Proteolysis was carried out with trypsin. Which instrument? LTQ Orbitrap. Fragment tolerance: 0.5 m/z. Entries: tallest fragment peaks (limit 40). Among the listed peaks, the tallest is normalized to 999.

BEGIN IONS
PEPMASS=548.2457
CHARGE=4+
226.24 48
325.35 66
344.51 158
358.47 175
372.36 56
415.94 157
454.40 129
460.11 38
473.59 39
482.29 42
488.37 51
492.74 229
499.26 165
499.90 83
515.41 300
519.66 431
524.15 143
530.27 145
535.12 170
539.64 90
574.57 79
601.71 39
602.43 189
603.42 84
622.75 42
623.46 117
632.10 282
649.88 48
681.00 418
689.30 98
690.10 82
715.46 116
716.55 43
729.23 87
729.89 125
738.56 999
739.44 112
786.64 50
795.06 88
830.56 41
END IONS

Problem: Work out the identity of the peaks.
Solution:
m/z 372.36: y3
m/z 482.29: y8++
m/z 539.64: y9++
m/z 623.46: y10++
m/z 681.00: y11++
m/z 738.56: y12++
m/z 492.74: y12+++
m/z 795.06: y13++
m/z 226.24: b2
m/z 325.35: b3
m/z 488.37: b4
m/z 602.43: b5
m/z 715.46: b6
m/z 358.47: b6++
m/z 632.10: y11-H3PO4++
m/z 689.30: y12-H3PO4++
m/z 415.94: b7++ or y10+++
m/z 454.40: y11+++ or y4-NH3
m/z 729.23: b12++ or y12-H2O++
m/z 524.15: precursor-H3PO4++++
m/z 603.42: b5 isotope
m/z 716.55: b6 isotope

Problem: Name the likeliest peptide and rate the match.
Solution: KPVYNLDDS[+79.9663]DDDDFVPKK
Confidence: 99%
Also possible: none

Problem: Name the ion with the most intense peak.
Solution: The m/z 738.56 peak is y12++, meaning the last 12 residues (DDSDDDDFVPKK), charge 2+.

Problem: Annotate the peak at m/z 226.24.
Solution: m/z: 226.24 | Ion: b2 | Description: the first 2 residues (KP), charge 1+